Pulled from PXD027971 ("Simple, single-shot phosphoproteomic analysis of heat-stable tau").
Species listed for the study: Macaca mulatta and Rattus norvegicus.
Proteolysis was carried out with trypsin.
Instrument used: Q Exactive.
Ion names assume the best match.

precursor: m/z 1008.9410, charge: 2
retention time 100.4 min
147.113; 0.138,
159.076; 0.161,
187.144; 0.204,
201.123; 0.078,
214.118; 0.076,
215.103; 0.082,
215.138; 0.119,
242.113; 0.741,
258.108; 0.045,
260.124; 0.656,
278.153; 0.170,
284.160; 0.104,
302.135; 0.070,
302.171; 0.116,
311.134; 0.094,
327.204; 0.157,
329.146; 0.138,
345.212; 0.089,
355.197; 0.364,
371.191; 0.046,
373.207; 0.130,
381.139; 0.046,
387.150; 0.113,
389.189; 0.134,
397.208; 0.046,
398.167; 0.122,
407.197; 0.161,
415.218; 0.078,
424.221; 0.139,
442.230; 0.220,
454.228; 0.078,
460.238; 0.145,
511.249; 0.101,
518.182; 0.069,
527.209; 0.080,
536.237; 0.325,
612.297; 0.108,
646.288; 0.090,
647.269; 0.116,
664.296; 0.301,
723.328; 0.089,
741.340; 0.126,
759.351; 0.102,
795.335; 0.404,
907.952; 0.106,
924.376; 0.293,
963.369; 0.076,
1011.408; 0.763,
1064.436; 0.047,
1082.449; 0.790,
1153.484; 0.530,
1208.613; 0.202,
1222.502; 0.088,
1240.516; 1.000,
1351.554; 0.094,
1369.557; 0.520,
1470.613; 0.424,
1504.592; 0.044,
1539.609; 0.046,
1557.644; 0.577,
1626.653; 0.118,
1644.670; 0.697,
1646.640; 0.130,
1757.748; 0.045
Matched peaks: y1 at 147.113, y2 at 278.153, y3 at 407.197, y4 at 536.237, y5 at 664.296, y6 at 795.335, y7 at 924.376, y8 at 1011.408, y9 at 1082.449, y10 at 1153.484, y11 at 1240.516, y12 at 1369.557, y13 at 1470.613, y14 at 1557.644, y15 at 1644.670, y16 at 1757.748, b2 at 159.076, b3 at 260.124, b4 at 373.207, b5 at 460.238, y3-H2O at 389.189, y5-H2O at 646.288, y5-NH3 at 647.269, y9-H2O at 1064.436, y11-H2O at 1222.502, y12-H2O at 1351.554, y15-H2O at 1626.653, b3-H2O at 242.113, b4-H2O at 355.197, b5-H2O at 442.230, b8-H2O at 759.351, a4 at 345.212, internal TL-CO at 187.144, internal LS at 201.123, internal TL at 215.138, internal QE at 258.108, internal TLS-H2O at 284.160, internal TLS at 302.171, internal QEE at 387.150
Ranked matches:
* SATLSSTESAASEMQEEMK, 99%
Monoisotopic mass: 2015.8664 Da
Precursor mass error: +0.5 ppm
Matched intensity: 83%
Cleavages seen: 17 of 18